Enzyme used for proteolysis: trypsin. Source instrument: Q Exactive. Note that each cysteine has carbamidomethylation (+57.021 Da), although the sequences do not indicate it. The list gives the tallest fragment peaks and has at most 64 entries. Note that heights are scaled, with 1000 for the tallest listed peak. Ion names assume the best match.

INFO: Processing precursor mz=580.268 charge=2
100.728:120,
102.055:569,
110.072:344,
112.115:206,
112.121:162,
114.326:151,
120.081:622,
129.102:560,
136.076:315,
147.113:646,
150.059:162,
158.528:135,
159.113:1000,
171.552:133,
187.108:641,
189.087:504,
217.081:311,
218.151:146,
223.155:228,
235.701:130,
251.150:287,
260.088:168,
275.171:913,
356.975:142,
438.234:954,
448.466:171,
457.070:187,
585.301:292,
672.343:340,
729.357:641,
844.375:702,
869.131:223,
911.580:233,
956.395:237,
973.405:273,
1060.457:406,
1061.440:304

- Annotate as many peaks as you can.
  147.113 = y1 +K, 218.151 = y2 +A, 275.171 = y3 +G, 438.234 = y4 +Y, 585.301 = y5 +F, 672.343 = y6 +S, 729.357 = y7 +G, 844.375 = y8 +D, 1060.457 = y10 +SE, 187.108 = b2 +VS, 129.102 = y1-H2O, 956.395 = y9-NH3, 159.113 = a2, 189.087 = int. SE-CO, 217.081 = int. SE, 260.088 = int. DGS, 102.055 = imm. E, 120.081 = imm. F, 136.076 = imm. Y

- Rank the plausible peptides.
  VSEDGSFYGAK (firm)